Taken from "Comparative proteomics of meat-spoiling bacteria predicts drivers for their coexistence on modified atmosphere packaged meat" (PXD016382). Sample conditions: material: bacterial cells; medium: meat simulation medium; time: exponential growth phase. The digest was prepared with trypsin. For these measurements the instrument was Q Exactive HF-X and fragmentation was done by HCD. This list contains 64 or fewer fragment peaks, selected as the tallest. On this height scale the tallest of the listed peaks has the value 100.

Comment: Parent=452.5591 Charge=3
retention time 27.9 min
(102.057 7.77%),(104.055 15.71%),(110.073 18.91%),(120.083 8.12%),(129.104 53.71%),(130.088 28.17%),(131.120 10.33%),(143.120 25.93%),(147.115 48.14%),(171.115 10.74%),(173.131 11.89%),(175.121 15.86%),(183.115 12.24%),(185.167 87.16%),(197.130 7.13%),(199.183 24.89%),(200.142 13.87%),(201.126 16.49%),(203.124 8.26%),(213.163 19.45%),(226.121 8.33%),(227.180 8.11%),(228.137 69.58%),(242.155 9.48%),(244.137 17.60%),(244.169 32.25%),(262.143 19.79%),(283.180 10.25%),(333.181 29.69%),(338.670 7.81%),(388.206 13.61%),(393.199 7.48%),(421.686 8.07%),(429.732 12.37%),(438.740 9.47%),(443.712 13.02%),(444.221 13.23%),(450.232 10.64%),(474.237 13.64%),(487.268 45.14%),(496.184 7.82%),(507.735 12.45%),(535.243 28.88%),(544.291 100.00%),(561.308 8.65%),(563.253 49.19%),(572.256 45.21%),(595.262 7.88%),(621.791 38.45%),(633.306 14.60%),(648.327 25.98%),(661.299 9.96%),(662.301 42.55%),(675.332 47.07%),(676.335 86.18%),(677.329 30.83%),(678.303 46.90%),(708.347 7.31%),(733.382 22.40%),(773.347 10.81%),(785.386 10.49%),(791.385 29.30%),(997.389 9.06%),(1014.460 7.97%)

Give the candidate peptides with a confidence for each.
IVEDNHLSDADK (0.99)

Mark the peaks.
  185.167 a2
  129.104 y1-H2O
  563.253 y10-H2O++
  147.115 y1
  572.256 y10++
  621.791 y11++
  333.181 y3
  535.243 y5
  130.088 y1-NH3
  648.327 y6
  262.143 y2
  213.163 b2
  110.073 imm. H
  507.735 y9++
  785.386 y7
  1014.460 y9
  496.184 int EDNH
  102.057 imm. E
  393.199 y7++
  708.347 b6